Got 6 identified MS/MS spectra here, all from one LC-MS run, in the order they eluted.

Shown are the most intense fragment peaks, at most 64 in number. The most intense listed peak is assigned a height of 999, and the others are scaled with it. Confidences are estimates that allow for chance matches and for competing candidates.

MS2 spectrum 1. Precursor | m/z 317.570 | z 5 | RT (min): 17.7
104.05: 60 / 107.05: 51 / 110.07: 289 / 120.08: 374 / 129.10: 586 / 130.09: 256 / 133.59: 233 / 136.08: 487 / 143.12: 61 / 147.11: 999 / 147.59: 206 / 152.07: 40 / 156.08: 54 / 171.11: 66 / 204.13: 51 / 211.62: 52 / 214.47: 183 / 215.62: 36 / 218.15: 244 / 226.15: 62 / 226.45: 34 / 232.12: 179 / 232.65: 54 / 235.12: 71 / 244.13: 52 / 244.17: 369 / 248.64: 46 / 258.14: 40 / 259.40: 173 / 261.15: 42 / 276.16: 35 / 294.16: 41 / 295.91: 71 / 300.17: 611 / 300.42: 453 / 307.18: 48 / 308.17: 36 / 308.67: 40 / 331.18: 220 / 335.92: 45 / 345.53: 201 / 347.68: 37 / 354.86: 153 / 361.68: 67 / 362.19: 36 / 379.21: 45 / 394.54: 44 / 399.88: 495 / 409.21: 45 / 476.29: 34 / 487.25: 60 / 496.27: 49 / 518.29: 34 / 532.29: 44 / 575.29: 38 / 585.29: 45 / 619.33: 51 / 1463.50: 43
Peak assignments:
y1 +K	147.11
y2 +P	244.17
b2 +RH	294.16
b2^2	147.59
b3^2 +Q	211.62
b4 +Y	585.29
b5^2 +H	361.68
b7^2 +IR	496.27
b7^3	331.18
b8^3 +A	354.86
b9^3 +Y	409.21
y1-18	129.10
y1-17	130.09
y2-18	226.15
b2-18	276.16
imm(H)	110.07
imm(Y)	136.08
Interpretation: RHQYHIRAYDPK [firm]
Chemical formula: C71H106N24O18
Calculated mass: 1582.8117 Da
Cleavages seen: 9 of 11
Protein match: Glutamine synthetase (Glul, P15105)

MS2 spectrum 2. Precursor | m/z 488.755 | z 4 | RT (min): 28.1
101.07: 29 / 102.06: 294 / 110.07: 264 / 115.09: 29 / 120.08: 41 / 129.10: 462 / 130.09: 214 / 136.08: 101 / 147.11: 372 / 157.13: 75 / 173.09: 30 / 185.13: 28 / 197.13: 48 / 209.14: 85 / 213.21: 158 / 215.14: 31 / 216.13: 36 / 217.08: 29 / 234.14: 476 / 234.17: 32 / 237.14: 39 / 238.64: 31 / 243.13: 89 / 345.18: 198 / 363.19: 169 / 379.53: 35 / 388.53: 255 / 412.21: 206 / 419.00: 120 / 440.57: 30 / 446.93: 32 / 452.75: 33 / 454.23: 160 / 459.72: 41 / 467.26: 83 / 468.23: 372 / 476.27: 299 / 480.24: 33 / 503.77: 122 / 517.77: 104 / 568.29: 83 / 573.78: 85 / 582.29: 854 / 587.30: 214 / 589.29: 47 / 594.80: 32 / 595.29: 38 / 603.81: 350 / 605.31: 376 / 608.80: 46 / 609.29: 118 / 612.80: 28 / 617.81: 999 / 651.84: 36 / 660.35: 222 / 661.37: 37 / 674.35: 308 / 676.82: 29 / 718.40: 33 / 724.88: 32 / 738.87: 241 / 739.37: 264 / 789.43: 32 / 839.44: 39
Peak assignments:
y1 +K	147.11
y2 +S	234.14
y3 +E	363.19
y4 +L	476.27
y4^2	238.64
y5 +E	605.31
y6 +I	718.40
y7 +A	789.43
b7^2	468.23
b8^2 +V	517.77
b9^2 +E	582.29
b9^3	388.53
b10^2 +A	617.81
b10^3	412.21
b11^2 +I	674.35
b12^2 +E	738.87
y1-18	129.10
y1-17	130.09
y2-18	216.13
y3-18	345.18
y3-18^2	173.09
y5-18	587.30
b7-17^2	459.72
b9-17^2	573.78
b10-18^2	608.80
b10-17^2	609.29
int. AI-28	157.13
int. AI	185.13
int. HV-28	209.14
int. IE-28	215.14
int. ES	217.08
int. HV	237.14
int. IE	243.13
imm(Q)	101.07
imm(E)	102.06
imm(H)	110.07
b12^2 13C	739.37
Interpretation: NNERRQHVEAIELESK [firm]
Chemical formula: C80H134N28O29
Calculated mass: 1950.9872 Da
Cleavages seen: 9 of 15
Protein match: Isoform 2 of Kinectin (Ktn1, Q61595-2)

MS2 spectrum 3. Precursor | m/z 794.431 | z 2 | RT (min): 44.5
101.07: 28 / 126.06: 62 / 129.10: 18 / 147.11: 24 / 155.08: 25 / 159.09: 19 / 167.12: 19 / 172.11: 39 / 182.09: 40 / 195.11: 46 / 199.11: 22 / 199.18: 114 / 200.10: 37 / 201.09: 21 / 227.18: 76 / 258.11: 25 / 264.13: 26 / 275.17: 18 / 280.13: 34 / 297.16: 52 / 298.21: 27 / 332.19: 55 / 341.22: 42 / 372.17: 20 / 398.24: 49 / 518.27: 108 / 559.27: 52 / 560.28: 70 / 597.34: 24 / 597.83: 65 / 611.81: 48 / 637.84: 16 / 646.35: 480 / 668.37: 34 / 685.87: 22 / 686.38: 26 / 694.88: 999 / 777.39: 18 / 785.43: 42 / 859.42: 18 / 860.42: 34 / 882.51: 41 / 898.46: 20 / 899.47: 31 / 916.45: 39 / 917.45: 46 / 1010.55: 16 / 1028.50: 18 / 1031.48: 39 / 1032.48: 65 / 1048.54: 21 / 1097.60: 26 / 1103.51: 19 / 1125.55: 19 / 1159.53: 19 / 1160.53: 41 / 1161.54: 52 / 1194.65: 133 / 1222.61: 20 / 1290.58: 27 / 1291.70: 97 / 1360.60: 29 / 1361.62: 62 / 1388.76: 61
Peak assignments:
y1 +K	147.11
y3 +PP	341.22
y4 +G	398.24
y6 +AQ	597.34
y7 +A	668.37
y9 +TL	882.51
y11 +SQ	1097.60
y12 +P	1194.65
y12^2	597.83
y13 +P	1291.70
y13^2	646.35
y14 +P	1388.76
y14^2	694.88
b2 +QA	200.10
b3 +P	297.16
y1-18	129.10
y13-17^2	637.84
y14-18^2	685.87
b2-18	182.09
b3-17	280.13
a1	101.07
a2	172.11
precursor-18^2	785.43
int. GP	155.08
int. PP-28	167.12
int. PP	195.11
y14-18^2 13C	686.38
Interpretation: QAPPPSQTLAAQGPPK [firm]
Chemical formula: C70H114N20O22
Calculated mass: 1586.8417 Da
Cleavages seen: 10 of 15
Protein match: Protein piccolo (Pclo, Q9QYX7)

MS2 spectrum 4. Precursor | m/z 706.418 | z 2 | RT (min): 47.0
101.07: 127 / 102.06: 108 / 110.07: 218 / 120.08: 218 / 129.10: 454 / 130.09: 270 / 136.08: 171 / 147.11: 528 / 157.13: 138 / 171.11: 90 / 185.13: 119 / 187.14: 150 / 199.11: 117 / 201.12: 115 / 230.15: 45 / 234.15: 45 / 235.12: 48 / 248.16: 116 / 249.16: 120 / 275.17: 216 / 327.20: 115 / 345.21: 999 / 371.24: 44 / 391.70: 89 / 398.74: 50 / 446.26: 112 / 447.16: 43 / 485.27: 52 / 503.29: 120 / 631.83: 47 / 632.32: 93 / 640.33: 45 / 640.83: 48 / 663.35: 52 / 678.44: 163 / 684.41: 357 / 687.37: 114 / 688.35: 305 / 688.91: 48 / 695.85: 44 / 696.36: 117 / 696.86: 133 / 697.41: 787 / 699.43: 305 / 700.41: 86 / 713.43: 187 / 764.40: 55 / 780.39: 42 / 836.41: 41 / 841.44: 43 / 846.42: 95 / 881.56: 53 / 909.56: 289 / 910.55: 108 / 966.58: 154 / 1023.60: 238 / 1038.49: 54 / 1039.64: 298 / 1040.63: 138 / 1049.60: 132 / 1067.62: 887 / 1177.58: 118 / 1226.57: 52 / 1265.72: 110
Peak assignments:
y1 +K	147.11
y2 +T	248.16
y3 +P	345.21
y4 +T	446.26
y5 +G	503.29
y7 +PL	713.43
b3 +TIR	371.24
b6 +VTQ	699.43
b7^2 +P	398.74
b8 +L	909.56
b9 +G	966.58
b10 +T	1067.62
b12 +PT	1265.72
y1-18	129.10
y1-17	130.09
y2-18	230.15
y3-18	327.20
y5-18	485.27
y10-18	1023.60
b10-18	1049.60
a2	187.14
a8	881.56
precursor-18^2	697.41
int. LG	171.11
int. TP	199.11
int. VT	201.12
imm(Q)	101.07
Interpretation: TIRVTQPLGTPTK [firm]
Chemical formula: C62H110N18O19
Calculated mass: 1410.8195 Da
Cleavages seen: 8 of 12

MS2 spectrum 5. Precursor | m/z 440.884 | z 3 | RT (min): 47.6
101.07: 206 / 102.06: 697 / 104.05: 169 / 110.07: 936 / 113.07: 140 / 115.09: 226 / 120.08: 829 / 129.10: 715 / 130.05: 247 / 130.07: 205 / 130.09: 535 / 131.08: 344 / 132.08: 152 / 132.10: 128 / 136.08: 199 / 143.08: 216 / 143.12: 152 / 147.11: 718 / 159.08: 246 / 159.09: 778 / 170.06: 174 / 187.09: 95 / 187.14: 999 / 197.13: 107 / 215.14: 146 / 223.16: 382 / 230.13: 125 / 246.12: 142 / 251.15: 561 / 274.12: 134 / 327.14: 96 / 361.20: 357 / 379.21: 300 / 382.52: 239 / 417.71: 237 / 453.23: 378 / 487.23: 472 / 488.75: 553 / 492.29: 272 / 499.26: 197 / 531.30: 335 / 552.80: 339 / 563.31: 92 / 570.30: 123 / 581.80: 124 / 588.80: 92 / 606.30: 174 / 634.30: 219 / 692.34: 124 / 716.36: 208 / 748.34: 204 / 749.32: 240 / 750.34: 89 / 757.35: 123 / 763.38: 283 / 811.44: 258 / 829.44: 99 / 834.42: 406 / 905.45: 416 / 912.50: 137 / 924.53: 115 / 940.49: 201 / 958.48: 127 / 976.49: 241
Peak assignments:
y1 +K	147.11
y5	692.34
y6 +A	763.38
y7 +A	834.42
y7^2	417.71
y8 +A	905.45
y8^2	453.23
y9 +A	976.49
y9^2	488.75
b2 +AS	159.08
b5 +WAA	487.23
y1-18	129.10
y1-17	130.09
y9-18	958.48
b3-18	327.14
a2	131.08
imm(E)	102.06
imm(M)	104.05
imm(W)	159.09
Interpretation: ASWAAAAERMEK [firm]
Chemical formula: C56H89N17O18S
Calculated mass: 1319.6292 Da
Cleavages seen: 7 of 11
Protein match: Junction-mediating and -regulatory protein (Jmy, Q9QXM1)

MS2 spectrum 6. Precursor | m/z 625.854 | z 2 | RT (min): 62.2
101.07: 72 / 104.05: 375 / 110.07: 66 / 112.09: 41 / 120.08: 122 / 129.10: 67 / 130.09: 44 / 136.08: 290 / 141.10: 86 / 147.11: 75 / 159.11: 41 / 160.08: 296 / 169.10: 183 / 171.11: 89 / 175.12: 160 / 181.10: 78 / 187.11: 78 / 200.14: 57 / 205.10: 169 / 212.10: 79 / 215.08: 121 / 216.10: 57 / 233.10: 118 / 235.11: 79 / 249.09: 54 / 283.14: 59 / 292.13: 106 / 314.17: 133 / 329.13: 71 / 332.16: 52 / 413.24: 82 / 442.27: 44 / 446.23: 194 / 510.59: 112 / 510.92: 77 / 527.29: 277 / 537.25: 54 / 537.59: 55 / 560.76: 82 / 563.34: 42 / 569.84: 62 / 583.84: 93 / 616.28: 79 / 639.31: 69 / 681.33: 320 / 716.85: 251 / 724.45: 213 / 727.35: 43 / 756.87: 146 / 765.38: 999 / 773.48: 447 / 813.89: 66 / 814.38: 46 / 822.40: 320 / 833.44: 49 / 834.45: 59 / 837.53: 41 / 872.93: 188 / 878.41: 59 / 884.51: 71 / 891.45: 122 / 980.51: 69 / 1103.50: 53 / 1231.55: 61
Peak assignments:
y1 +K	147.11
y5	563.34
y7 +PI	773.48
b2 +VS	187.11
y1-18	129.10
y1-17	130.09
y8-17	884.51
y8-18^2	442.27
b2-18	169.10
b3-18	332.16
a2	159.11
imm(Q)	101.07
imm(Y)	136.08
Interpretation: VSYQPITTTLK [good]
Chemical formula: C57H95N13O18
Calculated mass: 1249.6918 Da
Cleavages seen: 4 of 10
Protein match: Sodium channel protein type 1 subunit alpha (Scn1a, A2APX8)

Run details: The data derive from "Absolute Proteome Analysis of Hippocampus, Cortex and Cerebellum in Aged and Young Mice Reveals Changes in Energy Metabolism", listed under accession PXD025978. organism=Mus musculus. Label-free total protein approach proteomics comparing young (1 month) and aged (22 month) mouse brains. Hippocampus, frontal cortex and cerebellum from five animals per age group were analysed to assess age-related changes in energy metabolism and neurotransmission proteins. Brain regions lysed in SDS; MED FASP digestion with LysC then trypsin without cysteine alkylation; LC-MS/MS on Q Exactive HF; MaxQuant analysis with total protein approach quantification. Experimental condition: strain: C57BL/10J; extract: SDS lysate, MED FASP LysC and trypsin digest. Digested with trypsin. Tandem mass spectra were obtained on Q Exactive HF by means of HCD fragmentation.